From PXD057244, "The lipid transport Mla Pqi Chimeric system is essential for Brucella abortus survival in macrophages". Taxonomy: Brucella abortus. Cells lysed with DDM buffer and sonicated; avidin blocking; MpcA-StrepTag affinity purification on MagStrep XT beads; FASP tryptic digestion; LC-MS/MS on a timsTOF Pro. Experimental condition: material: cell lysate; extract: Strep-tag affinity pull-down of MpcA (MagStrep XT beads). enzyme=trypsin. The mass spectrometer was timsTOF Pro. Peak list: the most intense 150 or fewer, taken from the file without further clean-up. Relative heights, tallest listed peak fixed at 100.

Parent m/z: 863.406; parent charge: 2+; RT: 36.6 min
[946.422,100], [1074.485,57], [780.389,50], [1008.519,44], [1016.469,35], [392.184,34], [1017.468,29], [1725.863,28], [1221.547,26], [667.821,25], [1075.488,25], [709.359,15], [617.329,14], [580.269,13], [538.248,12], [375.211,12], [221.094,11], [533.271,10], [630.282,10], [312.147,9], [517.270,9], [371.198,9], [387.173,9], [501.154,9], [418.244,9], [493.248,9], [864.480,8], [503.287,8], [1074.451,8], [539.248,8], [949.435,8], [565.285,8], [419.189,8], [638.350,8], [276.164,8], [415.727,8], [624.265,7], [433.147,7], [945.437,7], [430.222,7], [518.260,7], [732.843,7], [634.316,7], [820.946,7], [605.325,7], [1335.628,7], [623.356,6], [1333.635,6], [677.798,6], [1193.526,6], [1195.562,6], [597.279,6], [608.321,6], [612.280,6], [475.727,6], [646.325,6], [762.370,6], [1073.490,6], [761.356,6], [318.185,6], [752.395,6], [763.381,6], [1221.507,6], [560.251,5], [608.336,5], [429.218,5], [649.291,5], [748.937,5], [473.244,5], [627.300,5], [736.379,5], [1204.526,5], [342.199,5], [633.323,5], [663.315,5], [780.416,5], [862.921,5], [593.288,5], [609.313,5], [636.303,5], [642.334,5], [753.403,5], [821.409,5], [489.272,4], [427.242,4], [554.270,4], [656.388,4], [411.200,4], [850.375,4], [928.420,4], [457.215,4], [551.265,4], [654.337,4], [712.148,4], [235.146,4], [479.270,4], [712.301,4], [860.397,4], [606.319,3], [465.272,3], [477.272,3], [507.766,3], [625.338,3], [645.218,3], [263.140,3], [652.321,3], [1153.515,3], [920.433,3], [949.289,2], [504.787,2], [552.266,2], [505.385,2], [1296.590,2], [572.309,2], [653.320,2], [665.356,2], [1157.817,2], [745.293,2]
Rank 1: YVELFGAPSDNN(deam)AATR
Posterior probability: 80%
Assigned peaks:
- y2, 276.164
- y4, 418.244
- y5, 533.271
- y9, 946.422
- y11, 1074.485
- y12, 1221.547
- y13++, 667.821
- b2, 263.140
- b3, 392.184
- b6, 709.359
- b7, 780.389
- b11, 1193.526
- y6-NH3, 630.282
- y9-H2O, 928.420
- y12-NH3, 1204.526
- b5-H2O, 634.316
- b7-H2O, 762.370
- a2, 235.146
- a7, 752.395
- internal-VELF, 489.272
- a7 iso1, 753.403
- b7-H2O iso1, 763.381
- y11 iso1, 1075.488